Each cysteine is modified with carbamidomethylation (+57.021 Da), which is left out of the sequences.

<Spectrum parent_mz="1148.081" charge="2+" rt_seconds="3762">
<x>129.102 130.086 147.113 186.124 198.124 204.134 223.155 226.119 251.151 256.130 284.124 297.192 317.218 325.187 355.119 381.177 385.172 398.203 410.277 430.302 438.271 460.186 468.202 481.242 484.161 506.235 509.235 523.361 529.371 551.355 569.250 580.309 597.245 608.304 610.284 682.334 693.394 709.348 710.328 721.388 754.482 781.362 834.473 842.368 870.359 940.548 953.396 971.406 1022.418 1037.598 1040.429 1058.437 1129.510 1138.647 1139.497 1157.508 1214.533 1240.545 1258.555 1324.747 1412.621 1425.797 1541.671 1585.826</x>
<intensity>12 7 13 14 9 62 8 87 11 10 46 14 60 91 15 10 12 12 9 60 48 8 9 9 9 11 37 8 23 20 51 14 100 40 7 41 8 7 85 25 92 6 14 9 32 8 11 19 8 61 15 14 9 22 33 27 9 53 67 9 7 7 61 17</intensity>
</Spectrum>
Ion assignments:
147.113  y1
204.134  y2
317.218  y3
430.302  y4
529.371  y5
754.482  y7
940.548  y9
1037.598  y10
1138.647  y11
1324.747  y13
1425.797  y14
1585.826  y15
460.186  b4
597.245  b5
710.328  b6
870.359  b7
971.406  b8
1058.437  b9
1157.508  b10
1258.555  b11
1412.621  b13
1541.671  b14
129.102  y1-H2O
130.086  y1-NH3
186.124  y2-H2O
953.396  b8-H2O
1040.429  b9-H2O
1139.497  b10-H2O
1240.545  b11-H2O
569.250  a5
682.334  a6
842.368  a7
1129.510  a10
198.124  int PQ-CO
223.155  int HI-CO
226.119  int PQ
251.151  int HI
256.130  int TPG
284.124  int PGE
325.187  int PQV
355.119  int GCH
381.177  int PGEP
385.172  int TPGE
438.271  int PQVL
468.202  int GCHI
484.161  int EGCH
509.235  int PGEPQ
551.355  int PQVLL
608.304  int PGEPQV
ID: IEGCHICTSVTPGEPQVLLGK
ID confidence: very strong, 99%
Runners-up: none found
Mods: only the fixed ones | Molecular formula: C98H163N27O32S2 | Theoretical neutral mass: 2294.1399 Da | Share of listed intensity explained: 91% | Cleavages seen: 16 of 20 | From protein: Kinesin-like protein KIF21B (KIF21B, O75037) | Position in protein: 24-44 | Species: Homo sapiens | Neutral mass: 2294.147 Da | Stretches of unproven order: I1-C4, P15-Q16

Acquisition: Sample: Homo sapiens. Conditions of this sample: clinical group: histologically normal; time: fetal; material: brain; extract: basic reversed-phase peptide fractionation; method: basic reversed-phase fractionation, LTQ Orbitrap Elite; fraction: 11. The peptides come from proteins digested with trypsin. The fragmentation method was HCD.